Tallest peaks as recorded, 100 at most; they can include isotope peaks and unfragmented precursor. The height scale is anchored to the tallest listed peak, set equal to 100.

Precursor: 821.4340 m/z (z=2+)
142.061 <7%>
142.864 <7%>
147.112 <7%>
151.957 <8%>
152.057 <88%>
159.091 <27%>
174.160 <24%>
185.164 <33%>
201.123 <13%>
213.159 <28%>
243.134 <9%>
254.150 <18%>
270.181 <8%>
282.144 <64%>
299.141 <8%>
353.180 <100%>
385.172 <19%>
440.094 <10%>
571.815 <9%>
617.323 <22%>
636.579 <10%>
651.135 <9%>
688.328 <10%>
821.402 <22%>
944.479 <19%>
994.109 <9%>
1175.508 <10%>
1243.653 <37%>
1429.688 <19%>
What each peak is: {"147.112": "y1", "159.091": "W immonium", "185.164": "a2", "213.159": "b2", "270.181": "b3", "617.323": "y5", "944.479": "y8", "1243.653": "y10", "1429.688": "y12"}
Suggested sequence: VLGEWLNNVNENIK
Estimated confidence: 0.90
Modified residues: none
Chemical formula: C73H116N20O23
Calculated mass: 1640.8522 Da
Mass error: +0.7 ppm
Bond coverage: 6 of 13
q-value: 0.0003
Protein: DRIM domain-containing protein (utp-20, Q19545)
Position in protein: 774-787
Species: Caenorhabditis elegans
Stretches of unproven order: V1-L2, W5-L6, N7-V9, N10-I13

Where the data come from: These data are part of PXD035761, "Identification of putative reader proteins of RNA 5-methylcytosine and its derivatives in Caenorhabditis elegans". The material is from Caenorhabditis elegans. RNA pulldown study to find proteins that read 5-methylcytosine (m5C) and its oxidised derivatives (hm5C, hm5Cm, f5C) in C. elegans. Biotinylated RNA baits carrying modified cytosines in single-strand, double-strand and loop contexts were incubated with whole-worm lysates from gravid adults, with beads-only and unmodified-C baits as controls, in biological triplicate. Conditions of this sample: material: whole worm lysate, RNA bait pulldown; time: gravid adult; medium: NGM plates with E. coli HB101. The peptides come from proteins digested with trypsin. MS instrument: Q Exactive. The software merged each recognised isotope cluster into one peak at charge 1.